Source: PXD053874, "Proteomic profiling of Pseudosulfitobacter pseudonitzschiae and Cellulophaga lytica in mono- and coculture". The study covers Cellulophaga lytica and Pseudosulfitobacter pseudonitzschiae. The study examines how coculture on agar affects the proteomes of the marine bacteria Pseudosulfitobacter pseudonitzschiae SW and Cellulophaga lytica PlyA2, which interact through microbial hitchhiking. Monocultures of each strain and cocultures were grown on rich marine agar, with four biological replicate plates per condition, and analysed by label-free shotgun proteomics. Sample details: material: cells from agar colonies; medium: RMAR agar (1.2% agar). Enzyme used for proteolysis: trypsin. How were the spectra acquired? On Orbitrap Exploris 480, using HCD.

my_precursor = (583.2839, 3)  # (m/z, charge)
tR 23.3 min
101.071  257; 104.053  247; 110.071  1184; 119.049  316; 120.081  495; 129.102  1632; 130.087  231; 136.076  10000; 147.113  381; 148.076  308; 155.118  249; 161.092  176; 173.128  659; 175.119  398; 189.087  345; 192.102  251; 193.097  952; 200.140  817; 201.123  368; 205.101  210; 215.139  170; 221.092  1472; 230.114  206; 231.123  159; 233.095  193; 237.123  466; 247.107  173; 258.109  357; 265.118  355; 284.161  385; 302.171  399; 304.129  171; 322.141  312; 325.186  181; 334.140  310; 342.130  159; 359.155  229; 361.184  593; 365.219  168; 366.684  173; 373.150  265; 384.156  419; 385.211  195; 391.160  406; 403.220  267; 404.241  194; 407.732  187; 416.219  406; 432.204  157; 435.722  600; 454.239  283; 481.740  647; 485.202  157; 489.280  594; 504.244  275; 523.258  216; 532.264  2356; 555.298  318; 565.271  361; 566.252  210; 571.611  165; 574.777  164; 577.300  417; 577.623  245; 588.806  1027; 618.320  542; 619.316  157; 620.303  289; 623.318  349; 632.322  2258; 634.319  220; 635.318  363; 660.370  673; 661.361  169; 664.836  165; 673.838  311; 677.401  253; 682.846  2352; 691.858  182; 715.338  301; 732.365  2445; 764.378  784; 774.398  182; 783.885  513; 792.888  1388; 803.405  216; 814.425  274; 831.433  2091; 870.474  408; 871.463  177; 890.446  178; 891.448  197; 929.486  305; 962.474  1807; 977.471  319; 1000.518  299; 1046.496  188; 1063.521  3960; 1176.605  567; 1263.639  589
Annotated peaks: 175.119: y1+ +R, 361.184: y3+ +GE, 489.280: y4+ +K, 618.320: y5+ +E, 732.365: y6+ +N, 366.684: y6++, 831.433: y7+ +V, 416.219: y7++, 962.474: y8+ +M, 481.740: y8++, 1063.521: y9+ +T, 532.264: y9++, 1176.605: y10+ +I, 588.806: y10++, 1263.639: y11+ +S, 632.322: y11++, 682.846: y12++ +T, 764.378: y13++ +Y, 792.888: y14++ +G, 221.092: b2+ +YG, 384.156: b3+ +Y, 485.202: b4+ +T, 715.338: y6-NH3+, 1046.496: y9-NH3+, 523.258: y9-H2O++, 623.318: y11-H2O++, 673.838: y12-H2O++, 783.885: y14-H2O++, 193.097: a2+, 161.092: internal TS-CO, 173.128: internal SI-CO, 189.087: internal TS, 201.123: internal SI, 205.101: internal TM-CO, 215.139: internal IT, 233.095: internal TM, 237.123: internal YT-CO, 247.107: internal YT-H2O, 265.118: internal YT, 284.161: internal TSI-H2O, 302.171: internal TSI, 304.129: internal GYT-H2O, 322.141: internal GYT, 403.220: internal TSIT, 104.053: Imm-M, 136.076: Imm-Y
Rank 1: YGYTSITMVNEKGER
Estimated probability: 0.99
Calculated mass: 1746.8247 Da
Precursor error: +3.0 ppm
Bond coverage: 13 of 14
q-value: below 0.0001
Protein: HtrA2 peptidase (Celly_0008, F0REQ1)
Residues: 448-462
Taxon: Cellulophaga lytica
Neutral mass: 1746.830 Da